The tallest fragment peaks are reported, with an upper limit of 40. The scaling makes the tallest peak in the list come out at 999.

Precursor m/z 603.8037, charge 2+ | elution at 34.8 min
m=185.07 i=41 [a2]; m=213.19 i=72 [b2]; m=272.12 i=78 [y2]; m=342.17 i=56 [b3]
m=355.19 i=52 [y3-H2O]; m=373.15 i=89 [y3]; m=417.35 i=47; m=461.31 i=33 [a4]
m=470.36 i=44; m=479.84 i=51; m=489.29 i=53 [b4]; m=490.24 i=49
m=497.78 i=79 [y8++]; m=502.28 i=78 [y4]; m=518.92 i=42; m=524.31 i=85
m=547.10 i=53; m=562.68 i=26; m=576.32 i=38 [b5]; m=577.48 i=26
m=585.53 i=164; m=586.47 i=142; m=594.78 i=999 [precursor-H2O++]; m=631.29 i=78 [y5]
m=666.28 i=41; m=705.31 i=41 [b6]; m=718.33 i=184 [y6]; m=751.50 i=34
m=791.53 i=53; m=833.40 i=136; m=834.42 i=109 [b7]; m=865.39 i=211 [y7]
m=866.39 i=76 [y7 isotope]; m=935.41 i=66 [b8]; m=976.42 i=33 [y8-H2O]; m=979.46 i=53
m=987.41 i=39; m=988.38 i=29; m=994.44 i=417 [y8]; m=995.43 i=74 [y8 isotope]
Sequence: LVEFSEETPR
Confidence: confident, 99%
Also possible: none found
Elemental formula: C53H83N13O19 | Calculated mass: 1205.5928 Da | Bond coverage: 7 of 9 | Order taken from the database: L1-V2, P9-R10

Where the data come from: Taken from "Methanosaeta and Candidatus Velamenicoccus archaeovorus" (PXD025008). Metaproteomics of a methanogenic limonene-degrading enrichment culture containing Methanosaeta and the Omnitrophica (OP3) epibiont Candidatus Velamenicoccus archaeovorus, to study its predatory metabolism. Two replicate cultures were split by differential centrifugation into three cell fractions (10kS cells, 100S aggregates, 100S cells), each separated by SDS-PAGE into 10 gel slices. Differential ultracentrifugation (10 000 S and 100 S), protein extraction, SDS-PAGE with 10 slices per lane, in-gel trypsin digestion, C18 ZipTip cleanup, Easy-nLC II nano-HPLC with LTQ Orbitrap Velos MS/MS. Conditions of this sample: run type: fraction series; organism: Methanosaeta and Candidatus Velamenicoccus archaeovorus (enrichment culture); material: cells; medium: methanogenic medium with limonene as carbon source; extract: 10 000 S pellet (10kS cells); fraction: gel slice 02. The digestion used trypsin. Mass spectrometer LTQ Orbitrap Velos, fragmentation CID. The fragment scans are low resolution (about ±0.5 m/z).